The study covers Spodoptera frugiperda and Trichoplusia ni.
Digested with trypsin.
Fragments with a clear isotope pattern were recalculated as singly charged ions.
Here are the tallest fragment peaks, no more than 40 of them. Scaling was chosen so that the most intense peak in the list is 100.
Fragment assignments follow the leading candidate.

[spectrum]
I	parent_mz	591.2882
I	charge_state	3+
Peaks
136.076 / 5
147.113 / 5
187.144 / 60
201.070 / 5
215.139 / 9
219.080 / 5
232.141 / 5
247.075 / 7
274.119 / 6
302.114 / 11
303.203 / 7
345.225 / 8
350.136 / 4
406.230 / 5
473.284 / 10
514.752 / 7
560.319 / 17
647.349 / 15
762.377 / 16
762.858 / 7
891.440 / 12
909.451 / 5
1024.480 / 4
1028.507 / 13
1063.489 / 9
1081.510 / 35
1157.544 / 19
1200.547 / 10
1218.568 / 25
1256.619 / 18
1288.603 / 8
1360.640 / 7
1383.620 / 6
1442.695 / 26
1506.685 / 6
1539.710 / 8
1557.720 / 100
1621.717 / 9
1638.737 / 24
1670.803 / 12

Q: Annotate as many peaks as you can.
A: y1 = 147.11 | a2 = 187.14 | b2 = 215.14 | int DW-28 = 274.12 | int DW = 302.11 | y3 = 303.20 | y9^2+ = 514.75 | y8 = 891.44 | y9 = 1028.51 | y10 = 1157.54 | y11 = 1256.62 | y12 = 1442.70 | y13-18 = 1539.71 | y13 = 1557.72 | y14 = 1670.80

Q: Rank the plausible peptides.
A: TLDWVEHESKEDGVK
Est. probability: 99%

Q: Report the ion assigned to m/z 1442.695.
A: At m/z 1442.695 the ion is y12, which denotes the last 12 residues (WVEHESKEDGVK), charge 1+.

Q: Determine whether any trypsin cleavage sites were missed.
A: Uncut after K10; total 1.

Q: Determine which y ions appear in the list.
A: y1, y3, y8, y9, y10, y11, y12, y13 and y14.